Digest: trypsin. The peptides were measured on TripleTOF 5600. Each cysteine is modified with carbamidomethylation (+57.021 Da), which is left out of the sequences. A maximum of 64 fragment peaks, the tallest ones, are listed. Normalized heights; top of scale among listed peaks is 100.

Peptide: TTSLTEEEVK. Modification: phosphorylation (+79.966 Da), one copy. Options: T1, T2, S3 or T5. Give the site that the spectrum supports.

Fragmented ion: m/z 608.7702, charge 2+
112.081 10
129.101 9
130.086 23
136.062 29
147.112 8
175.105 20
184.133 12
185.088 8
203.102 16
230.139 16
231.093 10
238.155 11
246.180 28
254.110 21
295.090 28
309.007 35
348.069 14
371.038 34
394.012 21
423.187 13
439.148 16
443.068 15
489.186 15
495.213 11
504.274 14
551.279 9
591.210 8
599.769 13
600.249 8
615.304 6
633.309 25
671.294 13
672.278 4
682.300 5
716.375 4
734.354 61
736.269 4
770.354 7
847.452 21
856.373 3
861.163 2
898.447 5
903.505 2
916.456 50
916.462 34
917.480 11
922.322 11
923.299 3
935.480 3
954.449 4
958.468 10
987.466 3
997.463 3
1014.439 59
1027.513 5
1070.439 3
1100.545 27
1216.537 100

Localized to S3: TTS[Phospho]LTEEEVK. Judged by b2 at 203.102 and y8 at 1014.439, the fit is to S3 and not to T2. A fit to b2 at 203.102 and y8 at 1014.439 is obtained with S3 and not with T1. The observation of y6 at 734.354 and y7 at 847.452 is consistent with S3 and inconsistent with T5.

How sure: 99%
Fragment matches:
precursor	1216.537
y6	734.354
y8	1014.439
y8-H3PO4	916.462
y2	246.180
y5	633.309
y1-NH3	130.086
y7	847.452
a2	175.105
b2	203.102
int(TEEE)	489.186
y4	504.274
precursor-H2O²⁺	599.769
y1-H2O	129.101
y1	147.112
precursor-NH3²⁺	600.249
b6-H3PO4	615.304
b9	1070.439